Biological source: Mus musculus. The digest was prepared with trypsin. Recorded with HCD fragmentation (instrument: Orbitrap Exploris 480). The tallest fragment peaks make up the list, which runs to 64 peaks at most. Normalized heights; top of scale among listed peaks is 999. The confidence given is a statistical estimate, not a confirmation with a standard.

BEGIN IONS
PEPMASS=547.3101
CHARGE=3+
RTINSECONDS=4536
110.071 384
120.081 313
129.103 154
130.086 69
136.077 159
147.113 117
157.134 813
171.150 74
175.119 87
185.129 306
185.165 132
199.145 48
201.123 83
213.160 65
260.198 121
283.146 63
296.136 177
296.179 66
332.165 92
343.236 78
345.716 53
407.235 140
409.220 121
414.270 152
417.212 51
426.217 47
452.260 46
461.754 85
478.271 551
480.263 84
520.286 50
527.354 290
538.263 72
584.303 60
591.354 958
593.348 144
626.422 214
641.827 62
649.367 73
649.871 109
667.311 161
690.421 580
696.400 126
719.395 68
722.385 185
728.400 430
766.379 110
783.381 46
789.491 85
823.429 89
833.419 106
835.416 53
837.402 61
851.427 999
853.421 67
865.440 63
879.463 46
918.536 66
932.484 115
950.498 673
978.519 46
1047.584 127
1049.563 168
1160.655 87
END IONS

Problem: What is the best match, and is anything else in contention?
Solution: ALTGHLEEVVLAM[Oxidation]LK
Confidence in the match: confident, 99%
Close rivals: none

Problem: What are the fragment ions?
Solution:
  147.11 y1
  260.20 y2
  407.24 y3
  478.27 y4
  591.35 y5
  296.18 y5 2+
  690.42 y6
  345.72 y6 2+
  789.49 y7
  918.54 y8
  1047.58 y9
  1160.66 y10
  649.37 y11 2+
  728.40 y13 2+
  185.13 b2
  480.26 b5
  593.35 b6
  722.39 b7
  851.43 b8
  426.22 b8 2+
  950.50 b9
  1049.56 b10
  129.10 y1-H2O
  130.09 y1-NH3
  343.24 y3-CH4SO
  414.27 y4-CH4SO
  527.35 y5-CH4SO
  626.42 y6-CH4SO
  696.40 y13-CH4SO 2+
  719.40 y13-H2O 2+
  833.42 b8-H2O
  417.21 b8-H2O 2+
  932.48 b9-H2O
  157.13 a2
  452.26 a5
  823.43 a8
  171.15 internal-VV-CO
  185.17 internal-VL-CO
  199.15 internal-VV
  213.16 internal-VL
  296.14 internal-TGH
  332.17 internal-LAM[Oxidation]
  409.22 internal-LTGH
  110.07 imm(H)
  649.87 y11 2+ M+1

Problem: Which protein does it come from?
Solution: Annexin A1 (Anxa1, P10107), residues 99 to 113.